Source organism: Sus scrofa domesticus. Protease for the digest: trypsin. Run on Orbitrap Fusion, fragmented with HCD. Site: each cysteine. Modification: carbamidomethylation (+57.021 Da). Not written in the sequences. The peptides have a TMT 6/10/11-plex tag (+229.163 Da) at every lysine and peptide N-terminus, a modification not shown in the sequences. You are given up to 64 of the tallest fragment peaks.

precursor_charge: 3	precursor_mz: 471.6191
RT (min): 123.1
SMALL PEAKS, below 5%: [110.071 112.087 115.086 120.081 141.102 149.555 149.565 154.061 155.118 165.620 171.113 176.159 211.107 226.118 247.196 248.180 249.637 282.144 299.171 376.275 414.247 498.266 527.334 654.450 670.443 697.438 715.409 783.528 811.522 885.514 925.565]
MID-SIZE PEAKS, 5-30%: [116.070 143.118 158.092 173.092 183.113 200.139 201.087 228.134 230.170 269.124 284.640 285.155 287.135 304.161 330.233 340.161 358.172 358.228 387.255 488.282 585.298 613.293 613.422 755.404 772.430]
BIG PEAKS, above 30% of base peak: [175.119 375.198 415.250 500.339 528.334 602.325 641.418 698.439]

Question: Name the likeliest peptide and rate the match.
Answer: QGLLGINIAER (confidence 99%)

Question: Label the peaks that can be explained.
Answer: 175.119 -> y(1), 304.161 -> y(2), 375.198 -> y(3), 488.282 -> y(4), 602.325 -> y(5), 715.409 -> y(6), 772.430 -> y(7), 885.514 -> y(8), 358.228 -> b(1), 415.250 -> b(2), 528.334 -> b(3), 641.418 -> b(4), 698.439 -> b(5), 811.522 -> b(6), 925.565 -> b(7), 158.092 -> y(1)-NH3, 287.135 -> y(2)-NH3, 358.172 -> y(3)-NH3, 585.298 -> y(5)-NH3, 755.404 -> y(7)-NH3, 330.233 -> a(1), 387.255 -> a(2), 500.339 -> a(3), 613.422 -> a(4), 670.443 -> a(5), 783.528 -> a(6), 143.118 -> int(GL-CO), 171.113 -> int(GL), 173.092 -> int(AE-CO), 200.139 -> int(IN-CO), 201.087 -> int(AE), 228.134 -> int(IN), 285.155 -> int(GIN), 299.171 -> int(NIA), 112.087 -> imm. R-NH3, 230.170 -> cleaved tag

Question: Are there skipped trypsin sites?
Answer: No, none.

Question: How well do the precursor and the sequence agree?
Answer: m/z calculated: 471.6189. Resulting error: +0.3 ppm.